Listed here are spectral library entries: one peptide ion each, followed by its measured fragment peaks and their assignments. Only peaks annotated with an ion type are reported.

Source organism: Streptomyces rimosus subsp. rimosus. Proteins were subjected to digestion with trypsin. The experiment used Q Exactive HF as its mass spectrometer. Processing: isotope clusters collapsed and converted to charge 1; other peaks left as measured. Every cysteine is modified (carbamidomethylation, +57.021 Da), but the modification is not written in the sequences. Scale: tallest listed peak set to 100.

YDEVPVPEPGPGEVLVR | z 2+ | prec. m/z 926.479
136.076 / 14 immonium Y
155.082 / 3 int(PG)
169.134 / 14 int(VP-CO)
175.120 / 16 y1
187.071 / 2 int(GE)
197.129 / 10 int(VP)
199.108 / 5 int(PE-CO)
201.123 / 3 int(EV-CO)
212.103 / 2 int(GPG)
213.160 / 2 int(VL)
227.103 / 11 int(PE)
229.118 / 3 int(EV)
245.077 / 5 int(DE)
251.103 / 6 a2
279.098 / 30 b2
284.125 / 2 int(EPG)
344.147 / 5 int(DEV)
380.145 / 3 a3
408.141 / 46 b3
423.225 / 4 int(PVPE)
479.212 / 6 a4
486.341 / 2 y4
507.211 / 7 b4
604.258 / 9 b5
769.461 / 3 y7
826.479 / 2 y8
923.534 / 87 y9
1052.584 / 2 y10
1149.631 / 100 y11
1248.690 / 7 y12
1345.753 / 96 y13
Chance of being right: 99%

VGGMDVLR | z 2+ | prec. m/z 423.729
72.082 / 100 immonium V
86.097 / 58 immonium L/I
88.040 / 1 immonium D
104.054 / 4 immonium M
112.088 / 4 immonium R-NH3
129.103 / 12 a2
157.098 / 7 b2
158.093 / 5 y1-NH3
175.120 / 34 y1
214.120 / 3 b3
271.176 / 2 y2-NH3
288.206 / 2 y2
387.272 / 5 y3
502.301 / 4 y4
690.362 / 6 y6
747.384 / 25 y7
Chance of being right: 99%

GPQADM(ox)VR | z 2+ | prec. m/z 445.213
70.066 / 88 immonium P
72.082 / 11 immonium V
84.045 / 17 immonium Q-NH3
101.072 / 66 immonium Q
104.054 / 8 immonium M
112.088 / 6 immonium R-NH3
127.087 / 100 a2
137.071 / 3 b2-H2O
155.082 / 50 b2
158.093 / 6 y1-NH3
175.120 / 35 y1
274.189 / 5 y2
283.139 / 8 b3
357.225 / 10 y3-CH4SO
359.173 / 5 y6-H2O^2
408.193 / 3 y7-NH3^2
421.225 / 9 y3
472.254 / 15 y4-CH4SO
536.250 / 15 y4
543.290 / 48 y5-CH4SO
607.288 / 44 y5
671.349 / 34 y6-CH4SO
718.322 / 13 y6-NH3
735.348 / 23 y6
832.401 / 17 y7
Chance of being right: 99%

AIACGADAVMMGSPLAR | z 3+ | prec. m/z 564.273
157.134 / 45 a2
158.093 / 12 y1-NH3
175.120 / 68 y1
185.129 / 32 b2
228.650 / 8 y4^2
244.093 / 15 int(GAD)
302.154 / 29 int(AVM)
404.126 / 7 int(CGAD)
456.294 / 32 y4
582.335 / 7 y6-H2O
600.349 / 100 y6
659.284 / 9 b7
730.322 / 10 b8
731.391 / 84 y7
829.393 / 9 b9
844.419 / 33 y8-H2O
862.430 / 55 y8
Chance of being right: 99%

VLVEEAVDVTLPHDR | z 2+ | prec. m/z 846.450
171.112 / 3 int(AV)
175.120 / 40 y1
185.165 / 43 a2
201.124 / 10 int(VT)
213.160 / 78 b2
229.119 / 24 int(VE)
235.119 / 3 int(PH)
241.082 / 5 int(EE-H2O)
259.091 / 7 int(EE)
290.147 / 5 y2
300.156 / 4 int(EAV)
312.120 / 4 int(EEA-H2O)
312.229 / 17 b3
330.130 / 13 int(EEA)
340.153 / 4 int(VEE-H2O)
342.204 / 8 int(LVE)
358.162 / 18 int(VEE)
427.206 / 3 y3
429.198 / 19 int(VEEA)
441.274 / 8 b4
471.247 / 9 int(LVEE)
507.231 / 12 y4-NH3
524.259 / 100 y4
570.319 / 7 b5
623.340 / 4 b6-H2O
637.344 / 26 y5
641.351 / 26 b6
738.391 / 52 y6
740.421 / 6 b7
837.467 / 48 y7
855.448 / 9 b8
952.488 / 96 y8
1051.556 / 68 y9
1122.593 / 65 y10
1233.620 / 7 y11-H2O
1251.639 / 42 y11
1362.672 / 8 y12-H2O
1380.680 / 56 y12
1479.749 / 27 y13
Chance of being right: 99%

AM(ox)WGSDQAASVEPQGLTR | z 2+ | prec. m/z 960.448
155.081 / 3 b2-CH4SO
158.092 / 3 y1-NH3
159.092 / 7 immonium W
171.113 / 3 int(GL)
175.120 / 27 y1
200.103 / 3 int(QA)
219.081 / 24 b2
226.119 / 3 int(PQ)
258.145 / 4 int(ASV)
276.167 / 7 y2
283.142 / 3 int(PQG)
329.183 / 4 int(AASV)
405.161 / 4 b3
446.169 / 8 int(WGSD)
446.274 / 9 y4
485.220 / 4 b5-CH4SO
600.243 / 3 b6-CH4SO
654.358 / 9 y6-NH3
664.240 / 3 b6
671.385 / 100 y6
782.421 / 4 y7-H2O
799.344 / 3 b8-CH4SO
800.430 / 44 y7
863.338 / 5 b8
899.499 / 25 y8
986.530 / 73 y9
1057.565 / 75 y10
1128.606 / 50 y11
1239.641 / 10 y12-NH3
1256.665 / 24 y12
1371.693 / 21 y13
1458.726 / 23 y14
1497.722 / 6 y15-H2O
1515.745 / 41 y15
1701.823 / 14 y16
Chance of being right: 99%